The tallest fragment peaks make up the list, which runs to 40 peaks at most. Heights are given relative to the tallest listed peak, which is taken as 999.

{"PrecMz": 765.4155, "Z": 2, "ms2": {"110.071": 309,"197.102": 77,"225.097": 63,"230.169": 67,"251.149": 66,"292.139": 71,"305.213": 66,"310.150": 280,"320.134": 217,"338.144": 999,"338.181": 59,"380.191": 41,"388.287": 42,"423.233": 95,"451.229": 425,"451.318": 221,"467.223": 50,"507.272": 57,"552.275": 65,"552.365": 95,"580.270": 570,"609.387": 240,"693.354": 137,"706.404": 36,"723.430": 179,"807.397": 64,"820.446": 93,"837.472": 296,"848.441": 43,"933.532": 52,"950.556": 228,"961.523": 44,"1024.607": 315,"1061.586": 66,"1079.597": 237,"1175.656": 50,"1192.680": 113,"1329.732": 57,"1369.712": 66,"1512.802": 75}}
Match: (+42.01)-ASHLELNNGTK(+304.21)
Reliability: 99%
Other contenders: none
Calculated monoisotopic mass: 1528.8170 Da | Error: -0.4 ppm | Matched intensity: 88% | Backbone bonds with an ion: 9 of 10 | From protein: Aldo-keto reductase family 1 member B1 (Akr1b1, P45376) | Protein's organism: Mus musculus | Residues the ladder does not order: A1-S2
Peak labels: y1 = 451.318, y2 = 552.365, y3 = 609.387, y4 = 723.430, y5 = 837.472, y6 = 950.556, y7 = 1079.597, y8 = 1192.680, y9 = 1329.732, b3 = 338.144, b4 = 451.229, b5 = 580.270, b6 = 693.354, b7 = 807.397, y4-NH3 = 706.404, y5-NH3 = 820.446, y6-NH3 = 933.532, y7-H2O = 1061.586, y8-NH3 = 1175.656, b3-H2O = 320.134, a3 = 310.150, a4 = 423.233, a5 = 552.275, int. SH-CO = 197.102, int. SH = 225.097, int. HL = 251.149, int. SHL = 338.181, int. HLE = 380.191, int. SHLE = 467.223, imm H = 110.071, cleaved tag = 305.213

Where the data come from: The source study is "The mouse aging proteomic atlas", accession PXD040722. The sample material stems from Mus musculus. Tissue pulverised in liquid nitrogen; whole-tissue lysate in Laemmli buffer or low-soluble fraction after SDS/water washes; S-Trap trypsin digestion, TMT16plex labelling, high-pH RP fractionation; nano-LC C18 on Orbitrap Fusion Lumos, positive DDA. Recorded for this sample: strain: C57BL/6J; genotype: wild type; mixed in run: ages 6, 15, 24 and 30 months. The protease here was trypsin. Data acquired on Orbitrap Fusion Lumos.